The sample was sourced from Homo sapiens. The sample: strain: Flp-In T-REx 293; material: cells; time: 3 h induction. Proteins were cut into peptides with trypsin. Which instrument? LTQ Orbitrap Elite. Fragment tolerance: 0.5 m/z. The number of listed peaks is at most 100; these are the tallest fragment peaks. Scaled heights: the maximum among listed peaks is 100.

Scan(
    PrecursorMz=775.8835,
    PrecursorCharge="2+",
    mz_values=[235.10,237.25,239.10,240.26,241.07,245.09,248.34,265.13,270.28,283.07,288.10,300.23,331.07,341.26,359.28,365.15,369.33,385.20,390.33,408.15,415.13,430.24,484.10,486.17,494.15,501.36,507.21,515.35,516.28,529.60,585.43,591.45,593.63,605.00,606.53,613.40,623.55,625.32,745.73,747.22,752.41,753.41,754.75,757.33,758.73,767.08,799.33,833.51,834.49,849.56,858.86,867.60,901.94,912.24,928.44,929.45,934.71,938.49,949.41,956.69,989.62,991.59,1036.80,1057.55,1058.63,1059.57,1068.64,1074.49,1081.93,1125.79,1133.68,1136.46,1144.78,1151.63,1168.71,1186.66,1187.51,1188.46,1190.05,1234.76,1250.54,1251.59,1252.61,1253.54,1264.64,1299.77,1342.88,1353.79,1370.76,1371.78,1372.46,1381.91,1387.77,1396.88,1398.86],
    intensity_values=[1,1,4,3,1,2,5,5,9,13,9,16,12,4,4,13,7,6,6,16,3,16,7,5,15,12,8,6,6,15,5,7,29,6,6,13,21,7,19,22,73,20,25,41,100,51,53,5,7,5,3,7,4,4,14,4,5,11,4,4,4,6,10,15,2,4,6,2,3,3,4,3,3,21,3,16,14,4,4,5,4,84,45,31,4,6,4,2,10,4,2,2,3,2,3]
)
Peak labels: 365.15 -> y_3 +LAR[Label:13C(6)], 494.15 -> y_4 +E, 623.55 -> y_5 +E, 752.41 -> y_6 +E, 938.49 -> y_8 +AD, 1251.59 -> y_11 +PSE, 300.23 -> b_2 +HR[Label:13C(6)], 613.40 -> b_5 +PSE, 799.33 -> b_7 +AD, 928.44 -> b_8 +E, 1057.55 -> b_9 +E, 529.60 -> b_9++, 1186.66 -> b_10 +E, 1299.77 -> b_11 +L, 1370.76 -> b_12 +A, 235.10 -> y_2-NH3, 849.56 -> y_7-H2O, 1136.46 -> y_10-H2O, 283.07 -> b_2-NH3, 369.33 -> a_3, 585.43 -> a_5, 767.08 -> precursor-H2O++, 753.41 -> y_6 iso1, 929.45 -> b_8 iso1, 1058.63 -> b_9 iso1, 1187.51 -> b_10 iso1, 1252.61 -> y_11 iso1, 1371.78 -> b_12 iso1
Best candidate: HR[Label:13C(6)]PSEADEEELAR[Label:13C(6)]
Probability: 99%
Mods: a heavy SILAC label on R2 and a heavy SILAC label on R13 | Chemical formula: C50[13C]12H99N21O25 | Explained intensity: 48% | Bonds covered: 8 of 12 | Protein match: AP-3 complex subunit delta-1 (AP3D1, O14617) | Measured neutral mass: 1549.752 Da